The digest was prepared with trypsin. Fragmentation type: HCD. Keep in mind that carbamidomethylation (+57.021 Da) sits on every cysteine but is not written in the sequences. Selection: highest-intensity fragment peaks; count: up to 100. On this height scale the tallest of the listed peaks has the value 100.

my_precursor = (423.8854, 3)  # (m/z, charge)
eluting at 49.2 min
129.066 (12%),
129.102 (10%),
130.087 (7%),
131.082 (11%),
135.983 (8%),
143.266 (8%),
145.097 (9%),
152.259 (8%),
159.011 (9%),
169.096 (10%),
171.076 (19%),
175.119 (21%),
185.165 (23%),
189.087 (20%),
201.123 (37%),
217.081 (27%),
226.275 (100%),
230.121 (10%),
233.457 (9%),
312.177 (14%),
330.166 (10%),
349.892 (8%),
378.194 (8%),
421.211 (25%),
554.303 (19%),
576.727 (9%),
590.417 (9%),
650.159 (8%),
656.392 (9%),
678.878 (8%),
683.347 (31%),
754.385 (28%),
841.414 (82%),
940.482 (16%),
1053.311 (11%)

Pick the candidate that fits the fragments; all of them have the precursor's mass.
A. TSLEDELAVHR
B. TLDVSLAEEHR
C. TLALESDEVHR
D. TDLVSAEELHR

Pick D, TDLVSAEELHR. Matched b and y ions by option: 3 for A, 7 for B, 2 for C and 10 for D.

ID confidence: 99%
Annotated peaks:
841.41 → y7
683.35 → y5
754.39 → y6
217.08 → b2
421.21 → y7++
175.12 → y1
189.09 → a2
554.30 → y4
940.48 → y8
312.18 → y2
330.17 → b3